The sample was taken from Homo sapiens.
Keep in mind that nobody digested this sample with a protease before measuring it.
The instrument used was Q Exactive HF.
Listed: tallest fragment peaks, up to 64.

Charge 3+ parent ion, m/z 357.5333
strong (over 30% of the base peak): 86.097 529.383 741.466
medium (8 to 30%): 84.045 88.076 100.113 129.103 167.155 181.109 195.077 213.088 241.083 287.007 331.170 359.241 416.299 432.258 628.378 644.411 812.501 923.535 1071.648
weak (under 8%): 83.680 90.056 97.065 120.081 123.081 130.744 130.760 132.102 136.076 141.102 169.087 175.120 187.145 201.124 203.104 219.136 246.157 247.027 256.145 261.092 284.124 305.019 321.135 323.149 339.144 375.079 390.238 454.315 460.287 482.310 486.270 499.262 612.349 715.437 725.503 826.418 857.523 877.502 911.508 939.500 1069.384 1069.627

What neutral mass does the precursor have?
(m/z − 1.00728) × 3 = 1069.578 Da.

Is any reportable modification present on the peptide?
No, there is none to report.

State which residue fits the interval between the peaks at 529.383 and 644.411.
The spacing comes out at 115.028. That corresponds to aspartate (D), residue mass 115.027.

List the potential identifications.
  EEAPDIRKI (almost certain, 99%)

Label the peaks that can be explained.
84.045 = imm. E-H2O; 86.097 = imm. L/I; 132.102 = y1; 213.088 = int(PD); 241.083 = b2-H2O; 284.124 = int(APD); 416.299 = y3; 529.383 = y4; 644.411 = y5; 741.466 = y6; 812.501 = y7; 923.535 = y8-H2O; 939.500 = b8

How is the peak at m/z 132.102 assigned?
m/z 132.102 is y1: the last residue (I), charge 1+.

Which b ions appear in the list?
b8.

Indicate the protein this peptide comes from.
RNA polymerase II subunit A C-terminal domain phosphatase (CTDP1, Q9Y5B0), residues 617 to 625.

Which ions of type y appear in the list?
y1, y3, y4, y5, y6 and y7.